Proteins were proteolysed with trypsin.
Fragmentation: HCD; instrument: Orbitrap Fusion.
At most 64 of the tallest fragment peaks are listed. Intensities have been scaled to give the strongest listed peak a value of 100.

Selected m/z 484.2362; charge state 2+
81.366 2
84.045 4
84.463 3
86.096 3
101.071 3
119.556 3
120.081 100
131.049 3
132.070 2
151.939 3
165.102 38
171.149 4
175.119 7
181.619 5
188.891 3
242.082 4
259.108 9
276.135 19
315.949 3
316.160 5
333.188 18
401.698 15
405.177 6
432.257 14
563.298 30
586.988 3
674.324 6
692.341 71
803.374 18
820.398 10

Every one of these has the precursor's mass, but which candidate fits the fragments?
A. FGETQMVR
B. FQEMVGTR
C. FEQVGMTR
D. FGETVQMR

Option B.

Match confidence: 99%
Labelled peaks: [(175.119, "y1+"), (333.188, "y3+"), (432.257, "y4+"), (563.298, "y5+"), (692.341, "y6+"), (820.398, "y7+"), (276.135, "b2+"), (405.177, "b3+"), (316.160, "y3-NH3+"), (674.324, "y6-H2O+"), (803.374, "y7-NH3+"), (401.698, "y7-H2O++"), (259.108, "b2-NH3+"), (84.045, "E-H2O immonium"), (101.071, "Q immonium"), (120.081, "F immonium")]